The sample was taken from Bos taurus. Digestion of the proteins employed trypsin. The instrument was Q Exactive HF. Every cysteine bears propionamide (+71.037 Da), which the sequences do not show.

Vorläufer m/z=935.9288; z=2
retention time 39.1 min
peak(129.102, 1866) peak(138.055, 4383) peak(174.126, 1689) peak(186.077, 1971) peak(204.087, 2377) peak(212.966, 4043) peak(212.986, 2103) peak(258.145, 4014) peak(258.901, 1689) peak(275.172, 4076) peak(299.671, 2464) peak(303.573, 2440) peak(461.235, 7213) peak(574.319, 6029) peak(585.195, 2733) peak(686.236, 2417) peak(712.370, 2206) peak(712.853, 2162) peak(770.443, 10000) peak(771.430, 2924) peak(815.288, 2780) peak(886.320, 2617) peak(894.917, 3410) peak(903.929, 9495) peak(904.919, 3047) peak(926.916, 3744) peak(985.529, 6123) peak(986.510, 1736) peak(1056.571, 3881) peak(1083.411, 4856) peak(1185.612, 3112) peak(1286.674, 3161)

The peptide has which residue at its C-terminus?
Lysine, symbol K.

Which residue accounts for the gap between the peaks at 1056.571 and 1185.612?
A gap of 129.041 fits glutamate (E), residue mass 129.043.

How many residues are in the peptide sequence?
17 residues in total.

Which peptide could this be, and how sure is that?
[+42.0106]-M[+15.9949]EEHTEAGSAPVLGEQK
Assignment confidence: 0.99

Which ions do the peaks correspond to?
y2 275.17
y4 461.24
y5 574.32
y7 770.44
y10 985.53
y11 1056.57
y12 1185.61
y13 1286.67
y14^2 712.37
b4 585.20
b6 815.29
b7 886.32
y1-18 129.10
y2-17 258.15
b10-18 1083.41
parent-64^2 903.93
parent-18^2 926.92

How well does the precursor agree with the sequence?
Referenced to the computed m/z of 935.9280, the error is +0.8 ppm.